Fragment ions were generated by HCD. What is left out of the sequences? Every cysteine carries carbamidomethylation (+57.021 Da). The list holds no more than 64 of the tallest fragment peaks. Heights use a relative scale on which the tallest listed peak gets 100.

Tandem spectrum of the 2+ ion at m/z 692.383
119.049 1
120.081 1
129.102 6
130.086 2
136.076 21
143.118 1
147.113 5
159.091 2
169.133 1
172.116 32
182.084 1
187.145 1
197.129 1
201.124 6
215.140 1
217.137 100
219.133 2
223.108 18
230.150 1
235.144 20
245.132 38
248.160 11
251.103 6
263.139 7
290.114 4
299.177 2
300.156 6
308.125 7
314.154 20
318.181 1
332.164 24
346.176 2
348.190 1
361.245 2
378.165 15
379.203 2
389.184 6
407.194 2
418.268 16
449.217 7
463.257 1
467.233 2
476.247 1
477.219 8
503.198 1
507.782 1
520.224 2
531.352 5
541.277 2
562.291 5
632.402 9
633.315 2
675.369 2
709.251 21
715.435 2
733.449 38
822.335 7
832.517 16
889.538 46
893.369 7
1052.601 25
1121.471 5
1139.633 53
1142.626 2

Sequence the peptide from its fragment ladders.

The 2+ precursor ion, m/z 692.383, has neutral mass 1382.751 Da.

y fragments, read from the C-terminus, starting with one water and one proton (19.018):
y1 147.113: +128.095 = K
y2 248.160: +101.047 = T
y3 361.245: +113.085 = L/I
y4 418.268: +57.023 = G
y5 531.352: +113.084 = L/I
y6 632.402: +101.050 = T
y7 733.449: +101.047 = T
y8 832.517: +99.068 = V
y9 889.538: +57.021 = G
y10 1052.601: +163.063 = Y
y11 1139.633: +87.032 = S
Interval from the last y ion to the full peptide (MH+): 244.13 = possibly F + P, or L/I + M (order not shown)

b ions: N-terminus first, starting mass one proton (1.007):
b2 245.132: +244.125 = possibly F + P, or L/I + M (order not shown)
b3 332.164: +87.032 = S

These steps get as far as [gap 244.125]SYGVTTLGLTK, leaving the gaps open. L is written for L/I.

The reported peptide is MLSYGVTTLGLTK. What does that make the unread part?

244.125 = ML (calculated 244.125)
The whole peptide comes to 1382.748 Da, against 1382.751 measured.

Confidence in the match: almost certain, 99%
Peak annotations:
- 129.102: y1-H2O
- 130.086: y1-NH3
- 136.076: imm. Y
- 147.113: y1
- 187.145: internal-TL-CO
- 197.129: internal-TL-H2O
- 201.124: internal-LS
- 215.140: internal-TL
- 217.137: a2
- 223.108: internal-SY-CO
- 230.150: y2-H2O
- 245.132: b2
- 248.160: y2
- 251.103: internal-SY
- 290.114: internal-SYG-H2O
- 308.125: internal-SYG
- 314.154: b3-H2O
- 332.164: b3
- 361.245: y3
- 407.194: internal-SYGV
- 418.268: y4
- 477.219: b4-H2O
- 531.352: y5
- 632.402: y6
- 633.315: b6-H2O
- 715.435: y7-H2O
- 733.449: y7
- 832.517: y8
- 889.538: y9
- 1052.601: y10
- 1139.633: y11